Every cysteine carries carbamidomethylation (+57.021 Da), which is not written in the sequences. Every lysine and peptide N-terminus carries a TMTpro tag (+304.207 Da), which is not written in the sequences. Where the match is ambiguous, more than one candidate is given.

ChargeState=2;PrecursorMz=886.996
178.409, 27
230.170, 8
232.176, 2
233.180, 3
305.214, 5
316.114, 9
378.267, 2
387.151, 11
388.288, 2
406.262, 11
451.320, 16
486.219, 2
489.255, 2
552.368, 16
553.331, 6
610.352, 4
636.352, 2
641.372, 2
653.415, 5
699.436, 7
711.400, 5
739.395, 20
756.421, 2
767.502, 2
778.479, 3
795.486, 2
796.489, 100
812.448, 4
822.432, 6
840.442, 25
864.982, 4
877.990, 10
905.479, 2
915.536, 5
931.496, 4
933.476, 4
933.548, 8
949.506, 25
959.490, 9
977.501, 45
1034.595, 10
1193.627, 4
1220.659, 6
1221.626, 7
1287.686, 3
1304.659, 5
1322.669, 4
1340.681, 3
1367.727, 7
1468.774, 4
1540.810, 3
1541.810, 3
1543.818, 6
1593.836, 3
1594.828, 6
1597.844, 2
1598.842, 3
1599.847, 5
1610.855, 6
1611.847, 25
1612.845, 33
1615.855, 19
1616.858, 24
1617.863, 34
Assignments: whole tag 305.214; a1 378.267; b1 406.262; y1 451.320; b6 2+ 489.255; y2 552.368; b2 553.331; b3 610.352; y3 699.436; a4 711.400; b4 739.395; y4-H2O 778.479; y4 796.489; a5 812.448; b5-H2O 822.432; b5 840.442; prec-H2O 2+ 877.990; y5-H2O 915.536; y5 933.548; a6 949.506; b6-H2O 959.490; b6 977.501; y6 1034.595; a8 1193.627; y8 1220.659; b8 1221.626; b9-H2O 1304.659; b9 1322.669; y9 1367.727
Ranking:
* TFGETHPFTK	0.99
Formula: C70[13C]14H127N15[15N]4O22
Bond coverage: 9 of 9
Protein match: Leukotriene A-4 hydrolase (LTA4H, P09960)
Position in protein: 356-365

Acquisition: Source species: Homo sapiens. Experimental condition: strain: HCT116; material: cell lysate; extract: soluble fraction after 48-58 °C heat gradient; multiplexed treatments: water control, O-acetyl-ADP-ribose, ADP-ribose, nicotinamide, NAD, AMP (1 mM each). Digested with trypsin. Instrument: Orbitrap Fusion Lumos (fragmentation by HCD).